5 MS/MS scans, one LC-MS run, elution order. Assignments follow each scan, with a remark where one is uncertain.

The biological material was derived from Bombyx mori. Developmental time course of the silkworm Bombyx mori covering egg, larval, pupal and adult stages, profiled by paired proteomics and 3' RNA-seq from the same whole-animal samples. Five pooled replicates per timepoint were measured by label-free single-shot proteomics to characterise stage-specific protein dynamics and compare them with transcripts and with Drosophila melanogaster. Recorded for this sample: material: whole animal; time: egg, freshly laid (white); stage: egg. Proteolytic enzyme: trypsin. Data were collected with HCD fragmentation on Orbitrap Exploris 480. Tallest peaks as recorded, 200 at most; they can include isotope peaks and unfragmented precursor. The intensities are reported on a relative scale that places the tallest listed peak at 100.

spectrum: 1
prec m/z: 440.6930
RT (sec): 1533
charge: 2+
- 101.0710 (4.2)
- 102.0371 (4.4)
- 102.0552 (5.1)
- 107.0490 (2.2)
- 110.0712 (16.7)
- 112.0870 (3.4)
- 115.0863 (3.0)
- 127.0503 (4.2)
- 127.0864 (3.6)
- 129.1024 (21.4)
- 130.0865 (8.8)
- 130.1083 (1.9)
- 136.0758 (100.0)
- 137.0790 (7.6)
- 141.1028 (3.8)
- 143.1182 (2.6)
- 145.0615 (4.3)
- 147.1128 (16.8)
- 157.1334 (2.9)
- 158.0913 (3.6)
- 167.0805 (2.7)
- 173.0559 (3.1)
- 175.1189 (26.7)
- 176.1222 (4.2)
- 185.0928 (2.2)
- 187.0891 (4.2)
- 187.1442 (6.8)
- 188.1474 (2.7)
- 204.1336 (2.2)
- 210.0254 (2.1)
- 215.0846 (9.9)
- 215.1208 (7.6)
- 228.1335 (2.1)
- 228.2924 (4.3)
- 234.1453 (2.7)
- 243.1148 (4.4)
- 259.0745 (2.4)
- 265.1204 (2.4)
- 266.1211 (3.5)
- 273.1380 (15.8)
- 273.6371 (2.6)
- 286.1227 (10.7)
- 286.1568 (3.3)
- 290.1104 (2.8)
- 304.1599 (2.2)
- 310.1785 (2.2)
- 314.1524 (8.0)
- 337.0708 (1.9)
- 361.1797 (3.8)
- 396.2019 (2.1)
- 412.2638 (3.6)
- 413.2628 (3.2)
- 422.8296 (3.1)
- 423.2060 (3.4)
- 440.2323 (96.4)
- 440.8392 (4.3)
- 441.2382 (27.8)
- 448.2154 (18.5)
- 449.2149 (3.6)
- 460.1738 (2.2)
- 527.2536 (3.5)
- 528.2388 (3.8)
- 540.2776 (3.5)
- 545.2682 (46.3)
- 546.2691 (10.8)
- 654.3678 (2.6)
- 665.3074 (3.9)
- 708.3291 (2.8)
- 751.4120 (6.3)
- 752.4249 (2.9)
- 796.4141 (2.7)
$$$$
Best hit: GDYPSADR
Assignment confidence: 85%
Competing matches: something else, probability 15%
Intensity explained: 43%
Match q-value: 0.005
Order not fixed by the main ion series: G1-D2, A6-D7
Marked peaks:
| m/z | ion |
|---|---|
| 175.1189 | y1 |
| 361.1797 | y3 |
| 448.2154 | y4 |
| 545.2682 | y5 |
| 273.1380 | y5²⁺ |
| 708.3291 | y6 |
| 173.0559 | b2 |
| 158.0913 | y1-NH3 |
| 527.2536 | y5-H2O |
| 528.2388 | y5-NH3 |
| 145.0615 | a2 |
| 167.0805 | int PS-H2O |
| 185.0928 | int PS |
| 112.0870 | immonium R-NH3 |
| 136.0758 | immonium Y |
| 137.0790 | immonium Y M+1 |
| 176.1222 | y1 M+1 |
| 273.6371 | y5²⁺ M+1 |
| 449.2149 | y4 M+1 |
| 546.2691 | y5 M+1 |

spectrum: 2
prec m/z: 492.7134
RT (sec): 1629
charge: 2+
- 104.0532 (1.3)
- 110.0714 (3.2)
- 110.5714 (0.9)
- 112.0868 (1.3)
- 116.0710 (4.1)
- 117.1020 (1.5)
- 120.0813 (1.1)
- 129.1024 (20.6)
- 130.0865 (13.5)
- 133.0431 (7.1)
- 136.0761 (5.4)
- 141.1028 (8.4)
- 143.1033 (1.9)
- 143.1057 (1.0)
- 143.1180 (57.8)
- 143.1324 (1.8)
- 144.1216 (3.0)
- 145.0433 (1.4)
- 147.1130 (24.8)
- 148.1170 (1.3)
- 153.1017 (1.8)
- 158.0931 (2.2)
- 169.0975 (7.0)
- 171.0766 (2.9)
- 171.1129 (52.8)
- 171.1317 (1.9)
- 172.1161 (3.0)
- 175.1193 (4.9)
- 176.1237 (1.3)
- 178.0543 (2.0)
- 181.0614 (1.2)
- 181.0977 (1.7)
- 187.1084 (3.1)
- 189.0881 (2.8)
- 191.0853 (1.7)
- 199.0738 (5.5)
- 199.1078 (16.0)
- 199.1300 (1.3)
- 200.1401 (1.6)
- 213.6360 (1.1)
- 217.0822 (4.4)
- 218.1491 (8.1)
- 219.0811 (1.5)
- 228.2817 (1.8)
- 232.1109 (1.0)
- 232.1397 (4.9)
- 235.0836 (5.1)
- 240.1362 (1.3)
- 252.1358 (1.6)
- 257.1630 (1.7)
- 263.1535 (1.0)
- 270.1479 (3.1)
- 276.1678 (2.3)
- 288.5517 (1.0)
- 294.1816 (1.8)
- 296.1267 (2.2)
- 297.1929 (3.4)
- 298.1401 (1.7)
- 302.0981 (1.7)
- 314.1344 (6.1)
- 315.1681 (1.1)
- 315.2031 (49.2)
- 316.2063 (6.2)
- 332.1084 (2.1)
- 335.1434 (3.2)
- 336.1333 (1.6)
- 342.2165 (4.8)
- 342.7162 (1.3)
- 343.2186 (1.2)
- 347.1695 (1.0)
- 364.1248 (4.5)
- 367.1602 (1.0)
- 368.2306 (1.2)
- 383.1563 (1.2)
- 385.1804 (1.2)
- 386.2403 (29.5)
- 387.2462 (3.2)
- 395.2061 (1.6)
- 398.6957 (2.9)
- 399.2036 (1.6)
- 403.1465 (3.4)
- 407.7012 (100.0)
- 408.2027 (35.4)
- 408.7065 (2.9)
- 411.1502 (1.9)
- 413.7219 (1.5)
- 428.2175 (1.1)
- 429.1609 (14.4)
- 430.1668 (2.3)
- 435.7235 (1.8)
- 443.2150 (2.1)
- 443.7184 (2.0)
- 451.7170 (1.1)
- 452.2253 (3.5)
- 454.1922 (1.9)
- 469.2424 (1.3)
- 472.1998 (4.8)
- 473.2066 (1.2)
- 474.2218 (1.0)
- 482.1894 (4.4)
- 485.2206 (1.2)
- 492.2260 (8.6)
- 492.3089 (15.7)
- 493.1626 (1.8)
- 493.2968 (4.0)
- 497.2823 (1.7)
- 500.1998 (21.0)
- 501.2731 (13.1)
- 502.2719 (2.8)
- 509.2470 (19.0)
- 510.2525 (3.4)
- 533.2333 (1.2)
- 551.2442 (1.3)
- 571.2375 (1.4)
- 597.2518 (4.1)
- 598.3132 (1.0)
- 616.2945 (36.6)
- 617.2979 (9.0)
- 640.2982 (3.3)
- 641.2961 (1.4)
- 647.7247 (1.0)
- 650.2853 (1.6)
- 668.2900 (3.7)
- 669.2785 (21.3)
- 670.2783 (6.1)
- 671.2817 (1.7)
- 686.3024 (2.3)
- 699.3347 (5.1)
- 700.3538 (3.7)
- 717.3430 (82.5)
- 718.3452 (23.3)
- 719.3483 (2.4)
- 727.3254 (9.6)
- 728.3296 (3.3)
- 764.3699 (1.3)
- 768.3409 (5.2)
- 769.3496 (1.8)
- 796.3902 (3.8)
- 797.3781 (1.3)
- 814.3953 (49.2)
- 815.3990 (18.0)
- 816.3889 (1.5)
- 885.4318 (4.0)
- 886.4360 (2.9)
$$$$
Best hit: ESVC[Carbamidomethyl]GGGYR
Assignment confidence: 90%
Intensity explained: 10%
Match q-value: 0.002
Taxon: Bombyx mori
Order not fixed by the main ion series: E1-S2, G7-Y8
Marked peaks:
| m/z | ion |
|---|---|
| 175.1193 | y1 |
| 395.2061 | y3 |
| 452.2253 | y4 |
| 509.2470 | y5 |
| 669.2785 | y6 |
| 335.1434 | y6²⁺ |
| 768.3409 | y7 |
| 217.0822 | b2 |
| 158.0931 | y1-NH3 |
| 199.0738 | b2-H2O |
| 298.1401 | b3-H2O |
| 189.0881 | a2 |
| 112.0868 | immonium R-NH3 |
| 133.0431 | immonium C(cam) |
| 136.0761 | immonium Y |
| 176.1237 | y1 M+1 |
| 510.2525 | y5 M+1 |
| 670.2783 | y6 M+1 |
| 671.2817 | y6 M+2 |
| 769.3496 | y7 M+1 |
Probably co-isolated: VAPTDDAPAK (2+, m/z 492.75): y1 147.1130, b2 171.1129, y2 218.1491, y3 315.2031, y4 386.2403, y6 616.2945, y7 717.3430, y8 814.3953, y9 885.4318

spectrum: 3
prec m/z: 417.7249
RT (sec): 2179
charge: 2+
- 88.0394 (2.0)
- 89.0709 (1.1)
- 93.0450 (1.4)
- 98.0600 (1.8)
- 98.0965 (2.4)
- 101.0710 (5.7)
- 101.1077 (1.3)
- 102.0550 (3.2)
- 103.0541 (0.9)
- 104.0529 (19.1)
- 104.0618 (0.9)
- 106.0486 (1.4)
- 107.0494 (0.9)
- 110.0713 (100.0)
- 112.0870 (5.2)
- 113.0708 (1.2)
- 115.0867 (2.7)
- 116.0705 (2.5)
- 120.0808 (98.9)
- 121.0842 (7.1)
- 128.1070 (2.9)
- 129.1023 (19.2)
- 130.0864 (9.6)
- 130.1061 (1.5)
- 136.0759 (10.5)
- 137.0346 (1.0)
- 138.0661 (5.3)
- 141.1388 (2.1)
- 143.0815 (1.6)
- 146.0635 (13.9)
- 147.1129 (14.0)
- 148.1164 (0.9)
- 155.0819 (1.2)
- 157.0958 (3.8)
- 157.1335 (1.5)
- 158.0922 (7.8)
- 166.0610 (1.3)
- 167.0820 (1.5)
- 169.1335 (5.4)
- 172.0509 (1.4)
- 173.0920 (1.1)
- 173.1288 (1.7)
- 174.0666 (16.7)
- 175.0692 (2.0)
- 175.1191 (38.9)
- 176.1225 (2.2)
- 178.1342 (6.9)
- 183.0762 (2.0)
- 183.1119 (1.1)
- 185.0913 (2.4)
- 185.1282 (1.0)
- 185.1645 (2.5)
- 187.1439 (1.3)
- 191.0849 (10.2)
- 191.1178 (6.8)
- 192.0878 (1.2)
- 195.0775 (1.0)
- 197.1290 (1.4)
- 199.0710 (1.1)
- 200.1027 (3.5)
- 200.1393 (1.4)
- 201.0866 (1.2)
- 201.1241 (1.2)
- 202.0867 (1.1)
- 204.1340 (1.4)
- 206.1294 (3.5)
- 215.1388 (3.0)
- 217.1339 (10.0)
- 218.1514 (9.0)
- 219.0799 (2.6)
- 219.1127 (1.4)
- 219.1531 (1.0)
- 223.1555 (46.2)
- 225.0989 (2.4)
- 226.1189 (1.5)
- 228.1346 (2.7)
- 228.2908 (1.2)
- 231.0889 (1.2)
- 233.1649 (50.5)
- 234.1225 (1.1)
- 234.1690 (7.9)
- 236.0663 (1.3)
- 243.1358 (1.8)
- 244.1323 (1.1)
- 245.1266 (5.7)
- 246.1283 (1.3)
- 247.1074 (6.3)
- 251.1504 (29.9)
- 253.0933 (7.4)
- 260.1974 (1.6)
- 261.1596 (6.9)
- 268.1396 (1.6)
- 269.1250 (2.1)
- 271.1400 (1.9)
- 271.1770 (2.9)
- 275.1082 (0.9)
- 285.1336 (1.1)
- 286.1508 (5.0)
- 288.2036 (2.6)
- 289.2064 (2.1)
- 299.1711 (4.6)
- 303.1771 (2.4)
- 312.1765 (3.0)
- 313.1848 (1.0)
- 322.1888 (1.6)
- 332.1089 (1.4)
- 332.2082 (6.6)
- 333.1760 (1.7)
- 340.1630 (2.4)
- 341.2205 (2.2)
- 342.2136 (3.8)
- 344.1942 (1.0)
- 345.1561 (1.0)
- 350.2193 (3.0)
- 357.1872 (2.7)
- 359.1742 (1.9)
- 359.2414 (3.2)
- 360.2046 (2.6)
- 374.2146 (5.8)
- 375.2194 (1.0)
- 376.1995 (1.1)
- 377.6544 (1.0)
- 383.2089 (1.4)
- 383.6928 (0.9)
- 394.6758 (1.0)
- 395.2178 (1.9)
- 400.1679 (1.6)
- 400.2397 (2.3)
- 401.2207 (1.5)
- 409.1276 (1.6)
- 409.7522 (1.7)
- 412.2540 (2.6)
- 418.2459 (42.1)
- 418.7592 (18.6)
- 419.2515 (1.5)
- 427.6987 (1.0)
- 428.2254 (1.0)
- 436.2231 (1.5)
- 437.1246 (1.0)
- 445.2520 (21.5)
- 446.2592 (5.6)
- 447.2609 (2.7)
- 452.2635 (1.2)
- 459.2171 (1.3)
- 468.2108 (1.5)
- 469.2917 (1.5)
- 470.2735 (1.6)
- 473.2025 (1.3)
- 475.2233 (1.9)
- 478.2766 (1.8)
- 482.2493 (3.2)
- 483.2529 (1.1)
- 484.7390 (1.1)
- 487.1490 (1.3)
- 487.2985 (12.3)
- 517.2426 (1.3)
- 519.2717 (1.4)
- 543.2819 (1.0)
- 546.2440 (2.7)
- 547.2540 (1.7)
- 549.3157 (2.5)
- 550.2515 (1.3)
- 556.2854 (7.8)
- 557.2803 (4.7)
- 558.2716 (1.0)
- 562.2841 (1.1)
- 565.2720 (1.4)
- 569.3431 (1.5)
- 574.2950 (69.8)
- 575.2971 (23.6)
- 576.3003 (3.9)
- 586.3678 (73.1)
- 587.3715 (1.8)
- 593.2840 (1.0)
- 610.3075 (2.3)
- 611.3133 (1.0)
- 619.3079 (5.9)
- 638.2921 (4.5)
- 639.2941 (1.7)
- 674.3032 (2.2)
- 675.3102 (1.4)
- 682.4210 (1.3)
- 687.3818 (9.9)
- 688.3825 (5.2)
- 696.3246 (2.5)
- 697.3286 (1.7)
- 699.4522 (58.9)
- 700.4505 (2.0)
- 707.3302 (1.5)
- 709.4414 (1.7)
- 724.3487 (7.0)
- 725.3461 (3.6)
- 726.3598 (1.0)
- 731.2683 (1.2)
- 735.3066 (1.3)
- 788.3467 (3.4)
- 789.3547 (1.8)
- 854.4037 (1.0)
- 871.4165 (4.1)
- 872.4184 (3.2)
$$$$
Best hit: FIEAAQR
Assignment confidence: 90%
Intensity explained: 33%
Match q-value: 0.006
Taxon: Bombyx mori
Order not fixed by the main ion series: none
Marked peaks:
| m/z | ion |
|---|---|
| 175.1191 | y1 |
| 303.1771 | y2 |
| 374.2146 | y3 |
| 445.2520 | y4 |
| 574.2950 | y5 |
| 687.3818 | y6 |
| 344.1942 | y6²⁺ |
| 261.1596 | b2 |
| 158.0922 | y1-NH3 |
| 286.1508 | y2-NH3 |
| 357.1872 | y3-NH3 |
| 428.2254 | y4-NH3 |
| 556.2854 | y5-H2O |
| 233.1649 | a2 |
| 271.1400 | int AAQ |
| 101.0710 | immonium Q |
| 102.0550 | immonium E |
| 112.0870 | immonium R-NH3 |
| 120.0808 | immonium F |
| 121.0842 | immonium F M+1 |
| 176.1225 | y1 M+1 |
| 234.1690 | a2 M+1 |
| 375.2194 | y3 M+1 |
| 446.2592 | y4 M+1 |
| 447.2609 | y4 M+2 |
| 575.2971 | y5 M+1 |
| 576.3003 | y5 M+2 |
| 688.3825 | y6 M+1 |
Probably co-isolated: MSPFNQSM[Oxidation]HR (3+, m/z 417.52): b2 219.0799, y2 312.1765, y3 459.2171, y4 546.2440, y5 674.3032, y6 788.3467

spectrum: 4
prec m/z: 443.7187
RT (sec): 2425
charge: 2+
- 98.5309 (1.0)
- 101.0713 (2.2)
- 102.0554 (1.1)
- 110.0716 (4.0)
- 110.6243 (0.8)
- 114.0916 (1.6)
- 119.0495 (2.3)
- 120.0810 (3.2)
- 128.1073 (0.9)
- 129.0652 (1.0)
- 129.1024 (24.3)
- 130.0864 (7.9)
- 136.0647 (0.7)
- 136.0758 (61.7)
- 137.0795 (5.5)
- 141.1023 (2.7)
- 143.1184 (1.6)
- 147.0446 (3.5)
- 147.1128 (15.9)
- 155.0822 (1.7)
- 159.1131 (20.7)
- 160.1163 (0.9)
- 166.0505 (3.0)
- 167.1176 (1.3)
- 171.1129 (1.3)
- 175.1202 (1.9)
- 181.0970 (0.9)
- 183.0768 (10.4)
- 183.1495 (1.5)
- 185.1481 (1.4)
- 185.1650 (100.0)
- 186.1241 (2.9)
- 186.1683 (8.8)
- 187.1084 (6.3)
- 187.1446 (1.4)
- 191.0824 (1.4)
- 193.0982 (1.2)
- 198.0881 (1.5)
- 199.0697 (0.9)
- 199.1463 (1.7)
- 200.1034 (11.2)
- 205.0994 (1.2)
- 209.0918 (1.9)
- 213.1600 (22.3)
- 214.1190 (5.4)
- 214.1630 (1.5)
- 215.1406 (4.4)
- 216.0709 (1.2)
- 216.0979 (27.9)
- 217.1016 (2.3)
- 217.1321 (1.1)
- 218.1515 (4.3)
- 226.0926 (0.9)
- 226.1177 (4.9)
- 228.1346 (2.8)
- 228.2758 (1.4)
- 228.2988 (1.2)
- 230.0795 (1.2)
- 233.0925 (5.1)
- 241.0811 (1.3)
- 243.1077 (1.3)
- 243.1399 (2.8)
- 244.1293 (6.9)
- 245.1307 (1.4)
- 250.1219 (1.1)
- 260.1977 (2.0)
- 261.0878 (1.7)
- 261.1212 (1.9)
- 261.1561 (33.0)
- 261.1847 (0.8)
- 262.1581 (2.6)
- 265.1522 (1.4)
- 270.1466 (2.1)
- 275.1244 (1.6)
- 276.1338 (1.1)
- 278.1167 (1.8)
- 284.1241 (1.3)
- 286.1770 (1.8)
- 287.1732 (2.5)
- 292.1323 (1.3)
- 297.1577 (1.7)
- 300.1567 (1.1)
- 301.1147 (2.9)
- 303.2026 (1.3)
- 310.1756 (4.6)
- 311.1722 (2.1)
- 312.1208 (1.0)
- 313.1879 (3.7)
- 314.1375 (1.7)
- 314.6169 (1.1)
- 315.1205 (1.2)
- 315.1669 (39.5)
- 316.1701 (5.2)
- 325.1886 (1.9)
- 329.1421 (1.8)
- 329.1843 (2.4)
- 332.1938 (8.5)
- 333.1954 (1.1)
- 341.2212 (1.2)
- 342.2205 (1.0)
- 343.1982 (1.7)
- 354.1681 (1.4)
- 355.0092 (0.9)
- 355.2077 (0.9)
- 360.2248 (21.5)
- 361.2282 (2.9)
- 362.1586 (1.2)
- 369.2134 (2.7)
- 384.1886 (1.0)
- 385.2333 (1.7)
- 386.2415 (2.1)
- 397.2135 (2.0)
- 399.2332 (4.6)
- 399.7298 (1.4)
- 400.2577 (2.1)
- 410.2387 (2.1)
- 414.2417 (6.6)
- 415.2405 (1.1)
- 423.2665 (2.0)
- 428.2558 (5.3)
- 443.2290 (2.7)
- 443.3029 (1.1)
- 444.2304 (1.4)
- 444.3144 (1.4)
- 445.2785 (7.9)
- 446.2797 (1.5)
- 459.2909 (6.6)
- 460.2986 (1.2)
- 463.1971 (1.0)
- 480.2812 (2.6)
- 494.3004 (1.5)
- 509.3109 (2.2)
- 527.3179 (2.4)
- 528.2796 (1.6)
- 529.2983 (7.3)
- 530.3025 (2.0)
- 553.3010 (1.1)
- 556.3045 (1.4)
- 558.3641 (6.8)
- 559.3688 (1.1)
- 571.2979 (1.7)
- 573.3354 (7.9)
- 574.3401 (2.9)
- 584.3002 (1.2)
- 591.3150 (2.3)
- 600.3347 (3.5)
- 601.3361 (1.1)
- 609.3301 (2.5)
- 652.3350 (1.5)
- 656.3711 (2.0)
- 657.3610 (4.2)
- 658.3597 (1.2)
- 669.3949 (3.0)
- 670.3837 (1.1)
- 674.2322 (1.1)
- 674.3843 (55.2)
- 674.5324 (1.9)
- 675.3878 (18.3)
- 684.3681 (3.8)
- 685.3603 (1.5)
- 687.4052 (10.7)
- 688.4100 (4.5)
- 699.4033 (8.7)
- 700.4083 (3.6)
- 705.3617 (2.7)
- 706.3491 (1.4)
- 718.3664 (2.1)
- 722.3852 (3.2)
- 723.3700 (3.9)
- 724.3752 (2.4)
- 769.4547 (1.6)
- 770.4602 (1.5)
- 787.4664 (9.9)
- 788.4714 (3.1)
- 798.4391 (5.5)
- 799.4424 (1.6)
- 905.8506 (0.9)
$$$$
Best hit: YNDALYK
Assignment confidence: 90%
Intensity explained: 16%
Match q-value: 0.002
Order not fixed by the main ion series: none
Marked peaks:
| m/z | ion |
|---|---|
| 147.1128 | y1 |
| 310.1756 | y2 |
| 423.2665 | y3 |
| 494.3004 | y4 |
| 609.3301 | y5 |
| 723.3700 | y6 |
| 278.1167 | b2 |
| 129.1024 | y1-H2O |
| 130.0864 | y1-NH3 |
| 591.3150 | y5-H2O |
| 705.3617 | y6-H2O |
| 706.3491 | y6-NH3 |
| 261.0878 | b2-NH3 |
| 250.1219 | a2 |
| 136.0758 | immonium Y |
| 137.0795 | immonium Y M+1 |
| 724.3752 | y6 M+1 |

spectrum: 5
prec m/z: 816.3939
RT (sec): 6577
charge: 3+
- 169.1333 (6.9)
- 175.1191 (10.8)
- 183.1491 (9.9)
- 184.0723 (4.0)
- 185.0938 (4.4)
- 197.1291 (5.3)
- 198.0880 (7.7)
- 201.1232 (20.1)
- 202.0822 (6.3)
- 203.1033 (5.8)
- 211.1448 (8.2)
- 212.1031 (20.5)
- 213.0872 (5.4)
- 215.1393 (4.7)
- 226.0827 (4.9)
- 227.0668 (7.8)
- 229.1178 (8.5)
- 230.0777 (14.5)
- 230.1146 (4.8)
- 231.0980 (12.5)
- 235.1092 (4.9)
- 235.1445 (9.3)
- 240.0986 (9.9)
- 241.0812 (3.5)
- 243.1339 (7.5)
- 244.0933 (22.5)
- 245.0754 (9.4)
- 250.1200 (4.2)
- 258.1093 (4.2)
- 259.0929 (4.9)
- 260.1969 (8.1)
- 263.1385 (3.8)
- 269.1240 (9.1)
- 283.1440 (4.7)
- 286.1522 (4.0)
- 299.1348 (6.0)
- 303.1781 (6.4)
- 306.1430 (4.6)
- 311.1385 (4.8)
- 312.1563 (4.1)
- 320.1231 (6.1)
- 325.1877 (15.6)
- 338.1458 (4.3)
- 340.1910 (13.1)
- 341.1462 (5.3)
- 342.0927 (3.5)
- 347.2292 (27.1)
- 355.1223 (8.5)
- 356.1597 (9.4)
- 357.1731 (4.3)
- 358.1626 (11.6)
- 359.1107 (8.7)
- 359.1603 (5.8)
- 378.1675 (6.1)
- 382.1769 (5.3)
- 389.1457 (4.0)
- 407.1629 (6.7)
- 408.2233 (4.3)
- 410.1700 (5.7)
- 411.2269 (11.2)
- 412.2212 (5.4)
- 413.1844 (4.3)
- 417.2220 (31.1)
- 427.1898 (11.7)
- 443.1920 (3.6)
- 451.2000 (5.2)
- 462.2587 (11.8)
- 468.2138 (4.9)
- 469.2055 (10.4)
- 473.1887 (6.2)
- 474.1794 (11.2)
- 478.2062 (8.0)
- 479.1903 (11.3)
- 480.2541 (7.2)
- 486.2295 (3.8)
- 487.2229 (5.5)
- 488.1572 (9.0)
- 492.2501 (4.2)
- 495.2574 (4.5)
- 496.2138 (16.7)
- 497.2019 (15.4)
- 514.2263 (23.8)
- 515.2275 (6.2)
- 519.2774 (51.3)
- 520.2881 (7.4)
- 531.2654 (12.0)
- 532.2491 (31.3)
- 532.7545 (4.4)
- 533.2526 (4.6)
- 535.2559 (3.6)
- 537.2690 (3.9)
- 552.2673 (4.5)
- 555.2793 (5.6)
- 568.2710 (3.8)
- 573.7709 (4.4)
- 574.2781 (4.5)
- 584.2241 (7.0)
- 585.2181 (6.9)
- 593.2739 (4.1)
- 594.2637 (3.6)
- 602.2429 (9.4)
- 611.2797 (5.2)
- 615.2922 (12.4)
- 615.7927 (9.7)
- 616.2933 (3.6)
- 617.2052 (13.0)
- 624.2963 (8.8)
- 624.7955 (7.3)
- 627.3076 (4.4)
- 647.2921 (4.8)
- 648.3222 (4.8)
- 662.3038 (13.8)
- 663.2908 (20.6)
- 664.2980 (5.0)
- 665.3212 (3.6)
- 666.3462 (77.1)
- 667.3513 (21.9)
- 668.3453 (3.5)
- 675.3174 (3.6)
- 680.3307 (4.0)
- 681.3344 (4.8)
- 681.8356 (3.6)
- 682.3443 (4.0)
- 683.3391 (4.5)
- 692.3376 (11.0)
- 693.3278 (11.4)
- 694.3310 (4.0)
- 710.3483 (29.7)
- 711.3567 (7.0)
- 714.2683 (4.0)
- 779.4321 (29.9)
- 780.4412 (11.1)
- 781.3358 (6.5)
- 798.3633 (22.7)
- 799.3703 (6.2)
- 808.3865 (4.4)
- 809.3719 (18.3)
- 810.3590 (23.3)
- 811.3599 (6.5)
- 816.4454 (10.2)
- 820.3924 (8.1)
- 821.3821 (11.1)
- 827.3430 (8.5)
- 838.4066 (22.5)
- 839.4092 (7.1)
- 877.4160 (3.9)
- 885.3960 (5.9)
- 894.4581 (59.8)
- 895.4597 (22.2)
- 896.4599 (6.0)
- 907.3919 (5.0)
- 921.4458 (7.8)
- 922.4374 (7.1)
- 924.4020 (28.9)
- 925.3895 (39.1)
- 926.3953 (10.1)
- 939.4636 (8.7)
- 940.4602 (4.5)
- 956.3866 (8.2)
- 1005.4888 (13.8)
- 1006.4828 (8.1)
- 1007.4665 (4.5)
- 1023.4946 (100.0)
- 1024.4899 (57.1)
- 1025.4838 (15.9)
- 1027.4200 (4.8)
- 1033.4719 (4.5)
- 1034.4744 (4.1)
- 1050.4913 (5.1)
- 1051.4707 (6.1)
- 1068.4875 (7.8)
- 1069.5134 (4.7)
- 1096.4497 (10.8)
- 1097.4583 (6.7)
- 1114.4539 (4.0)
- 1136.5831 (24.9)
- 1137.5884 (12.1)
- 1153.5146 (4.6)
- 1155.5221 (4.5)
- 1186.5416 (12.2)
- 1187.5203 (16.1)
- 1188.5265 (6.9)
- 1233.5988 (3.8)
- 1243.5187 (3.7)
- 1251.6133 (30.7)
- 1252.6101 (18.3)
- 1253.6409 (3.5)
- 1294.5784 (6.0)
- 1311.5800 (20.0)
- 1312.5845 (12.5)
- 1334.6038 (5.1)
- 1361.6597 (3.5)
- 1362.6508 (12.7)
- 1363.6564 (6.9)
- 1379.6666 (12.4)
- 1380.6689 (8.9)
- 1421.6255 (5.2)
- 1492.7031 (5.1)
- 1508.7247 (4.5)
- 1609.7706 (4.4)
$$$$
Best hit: no peptide assigned
Several fragments fit a peptide of similar m/z: NDEEEPLEASFYVDFMNNQR (3+, m/z 816.35): y1 175.1191, b2 230.0777, y2 303.1781, y3 417.2220, y4 531.2654, b5 617.2052, y5 662.3038, y6 809.3719, b7 827.3430, y7 924.4020, b8 956.3866, b9 1027.4200, b10 1114.4539